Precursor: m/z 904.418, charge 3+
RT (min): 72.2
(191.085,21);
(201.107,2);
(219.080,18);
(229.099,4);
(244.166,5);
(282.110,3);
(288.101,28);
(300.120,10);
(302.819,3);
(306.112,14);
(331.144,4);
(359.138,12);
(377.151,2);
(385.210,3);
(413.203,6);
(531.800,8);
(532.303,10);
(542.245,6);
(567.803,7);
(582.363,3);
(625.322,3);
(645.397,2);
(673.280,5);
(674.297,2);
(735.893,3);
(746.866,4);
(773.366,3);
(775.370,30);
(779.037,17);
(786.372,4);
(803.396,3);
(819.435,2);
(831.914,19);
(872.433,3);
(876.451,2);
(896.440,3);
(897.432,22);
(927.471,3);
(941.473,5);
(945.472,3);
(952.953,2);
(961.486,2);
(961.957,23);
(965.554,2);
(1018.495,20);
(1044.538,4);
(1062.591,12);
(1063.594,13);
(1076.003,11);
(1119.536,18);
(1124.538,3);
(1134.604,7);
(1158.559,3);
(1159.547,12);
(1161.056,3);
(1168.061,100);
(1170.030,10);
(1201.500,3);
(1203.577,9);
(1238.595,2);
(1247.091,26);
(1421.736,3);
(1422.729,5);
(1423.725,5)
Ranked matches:
1. SMSAPSDLEMIGNEDLEFTRANQR	99%
Modifications: none; Calculated monoisotopic mass: 2710.2327 Da; Matched intensity: 72%; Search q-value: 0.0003; Protein match: HECT domain E3 ubiquitin protein ligase 4 (Hectd4, E9Q2E4); Residues: 1528-1551; Observed mass: 2710.232 Da
Fragment annotation:
y9: 1134.604
y9^2+: 567.803
y10^2+: 625.322
y12^2+: 746.866
y13^2+: 775.370
y14^2+: 831.914
y15^2+: 897.432
y16^2+: 961.957
y17^2+: 1018.495
y18^2+: 1076.003
y19^2+: 1119.536
y20^2+: 1168.061
y21^2+: 1203.577
y22^2+: 1247.091
b2: 219.080
b3: 306.112
b4: 377.151
y16-H2O^2+: 952.953
y20-NH3^2+: 1159.547
y22-NH3^2+: 1238.595
b3-H2O: 288.101
b4-H2O: 359.138
a2: 191.085
internal-PSD-H2O: 282.110
internal-PSD: 300.120
internal-PSDL: 413.203
internal-PSDLE: 542.245
Probably mixed in: AAASAQTSSAVETLPMMPPQSAPIQPK [z=3] - y2 244.166, y5 582.363, b11 945.472, y10 1062.591, y13 1421.736

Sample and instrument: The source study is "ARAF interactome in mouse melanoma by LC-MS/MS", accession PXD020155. The material is from Mus musculus. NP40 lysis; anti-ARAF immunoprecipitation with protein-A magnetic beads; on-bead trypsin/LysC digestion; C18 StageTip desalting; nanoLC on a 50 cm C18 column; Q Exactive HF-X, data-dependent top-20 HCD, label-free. Sample details: strain: NRAS-mutated mouse melanoma cells; material: cultured melanoma cells; medium: HAM F-12 with 10% fetal bovine serum; extract: anti-ARAF immunoprecipitation, on-bead tryptic digest. Protease: trypsin. Precursors were fragmented using HCD; instrument: Q Exactive HF-X.